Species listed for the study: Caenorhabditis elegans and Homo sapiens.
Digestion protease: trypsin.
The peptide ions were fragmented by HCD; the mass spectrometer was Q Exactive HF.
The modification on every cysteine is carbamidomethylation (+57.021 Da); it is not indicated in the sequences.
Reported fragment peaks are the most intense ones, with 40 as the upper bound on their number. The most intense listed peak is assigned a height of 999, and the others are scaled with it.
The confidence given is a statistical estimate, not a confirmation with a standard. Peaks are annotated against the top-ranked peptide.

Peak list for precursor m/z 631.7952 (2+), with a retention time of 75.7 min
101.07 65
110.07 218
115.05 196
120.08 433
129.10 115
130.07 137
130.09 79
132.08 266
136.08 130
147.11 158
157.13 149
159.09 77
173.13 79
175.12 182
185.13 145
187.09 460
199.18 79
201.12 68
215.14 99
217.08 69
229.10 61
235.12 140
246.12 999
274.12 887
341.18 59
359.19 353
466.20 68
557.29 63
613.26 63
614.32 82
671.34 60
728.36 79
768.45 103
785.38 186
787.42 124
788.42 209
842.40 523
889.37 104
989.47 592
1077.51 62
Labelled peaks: y1 = 147.11; y3 = 359.19; y5 = 557.29; y6 = 614.32; y7 = 671.34; y8 = 728.36; y9 = 785.38; y10 = 842.40; y11 = 989.47; b2 = 274.12; y1-H2O = 129.10; y1-NH3 = 130.09; y3-H2O = 341.18; a2 = 246.12; internal-GG = 115.05; internal-GGGG = 229.10; immonium F = 120.08; immonium W = 159.09
Candidate: SWFGGGGGPTPDK - secure, 99%
PTMs: none | Molecular formula: C57H79N15O18 | Theoretical neutral mass: 1261.5728 Da | Precursor mass error: +2.5 ppm | Share of listed intensity explained: 62% | Bond coverage: 9 of 12 | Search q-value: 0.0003 | Protein: Vacuolar protein sorting-associated protein 13 (vps-13a, Q94010) | Residues: 432-444 | Residues whose order the peaks leave open: S1-W2, P9-T10, P11-D12